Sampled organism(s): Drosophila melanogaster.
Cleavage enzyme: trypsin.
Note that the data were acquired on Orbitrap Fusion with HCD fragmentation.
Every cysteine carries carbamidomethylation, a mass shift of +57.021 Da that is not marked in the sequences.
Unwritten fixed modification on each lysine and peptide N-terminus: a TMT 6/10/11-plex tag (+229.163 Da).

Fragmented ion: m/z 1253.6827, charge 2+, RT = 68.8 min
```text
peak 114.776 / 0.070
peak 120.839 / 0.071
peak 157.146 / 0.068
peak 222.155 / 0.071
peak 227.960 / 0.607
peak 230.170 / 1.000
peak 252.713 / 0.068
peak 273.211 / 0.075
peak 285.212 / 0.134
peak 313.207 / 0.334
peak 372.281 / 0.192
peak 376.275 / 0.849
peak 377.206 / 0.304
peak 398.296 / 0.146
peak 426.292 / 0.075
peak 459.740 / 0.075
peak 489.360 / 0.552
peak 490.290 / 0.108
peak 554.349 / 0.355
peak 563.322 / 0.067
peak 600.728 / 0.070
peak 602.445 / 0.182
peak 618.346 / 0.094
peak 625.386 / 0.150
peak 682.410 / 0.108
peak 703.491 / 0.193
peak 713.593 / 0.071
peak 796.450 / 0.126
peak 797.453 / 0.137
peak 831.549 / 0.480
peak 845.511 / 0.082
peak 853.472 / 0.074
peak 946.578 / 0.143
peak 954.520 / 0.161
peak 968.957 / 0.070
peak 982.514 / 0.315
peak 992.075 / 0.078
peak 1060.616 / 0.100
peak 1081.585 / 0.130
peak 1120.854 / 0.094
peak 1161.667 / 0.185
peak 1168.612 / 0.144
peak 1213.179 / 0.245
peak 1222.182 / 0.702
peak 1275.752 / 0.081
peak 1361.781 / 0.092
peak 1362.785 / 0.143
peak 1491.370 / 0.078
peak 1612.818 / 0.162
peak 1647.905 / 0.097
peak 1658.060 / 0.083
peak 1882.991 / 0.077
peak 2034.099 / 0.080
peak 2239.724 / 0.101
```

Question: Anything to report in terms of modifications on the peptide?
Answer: Yes, modified as follows: oxidation on M1.

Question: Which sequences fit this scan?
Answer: {"M(+15.99)IQAGNGEVSITNDGATILK": "99%"}

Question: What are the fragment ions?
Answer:
mz,ion
230.170,intact tag
376.275,y1
489.360,y2
831.549,y6
554.349,b3-64
982.514,b8-64
377.206,b1
703.491,y4
1161.667,y9
602.445,y3
625.386,b4-64
1168.612,b10-64
946.578,y7
1362.785,y11 iso1
1081.585,b9-64
796.450,b6-64
490.290,b2
682.410,b5-64
1060.616,y8
618.346,b3
1361.781,y11
426.292,b2-64
853.472,b7-64

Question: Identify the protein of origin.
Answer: T-complex protein 1 subunit delta (CCT4, Q9VK69), residues 53 to 72.

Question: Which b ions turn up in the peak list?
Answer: b1, b2 and b3.

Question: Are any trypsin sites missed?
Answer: None present.

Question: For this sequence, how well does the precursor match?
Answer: Computed m/z 1253.6830, giving -0.2 ppm error.